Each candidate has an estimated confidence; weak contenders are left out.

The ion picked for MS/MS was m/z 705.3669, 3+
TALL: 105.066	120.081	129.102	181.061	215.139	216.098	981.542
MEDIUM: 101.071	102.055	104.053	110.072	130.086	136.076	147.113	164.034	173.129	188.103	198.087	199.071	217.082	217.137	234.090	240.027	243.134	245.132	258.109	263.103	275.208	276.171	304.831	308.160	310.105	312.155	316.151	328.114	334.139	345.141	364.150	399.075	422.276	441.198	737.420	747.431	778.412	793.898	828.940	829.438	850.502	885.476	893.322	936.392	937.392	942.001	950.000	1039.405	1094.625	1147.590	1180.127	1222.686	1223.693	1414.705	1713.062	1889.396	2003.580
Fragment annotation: 147.11 y1, 275.21 y2, 422.28 y3, 737.42 y6, 850.50 y7, 981.54 y8, 1094.63 y9, 1222.69 y10, 778.41 y13^2, 828.94 y14^2, 885.48 y15^2, 950.00 y16^2, 216.10 b2, 345.14 b3, 129.10 y1-H2O, 130.09 y1-NH3, 198.09 b2-H2O, 199.07 b2-NH3, 328.11 b3-NH3, 441.20 b4-NH3, 188.10 a2, 215.14 int(LT), 217.08 int(TD), 217.14 int(LM-CO), 243.13 int(EL), 245.13 int(LM), 258.11 int(QE), 263.10 int(DF), 276.17 int(FK), 316.15 int(SEV), 334.14 int(DFA), 364.15 int(TDF), 101.07 imm. Q, 102.06 imm. E, 104.05 imm. M, 120.08 imm. F, 829.44 y14^2 isotope, 1223.69 y10 isotope
Proposed peptides:
  SQELTDFAQLMISEVFKK, 99%
Mods: none | Calculated monoisotopic mass: 2113.0765 Da

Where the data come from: The digest was prepared with trypsin. Data were collected on Q Exactive.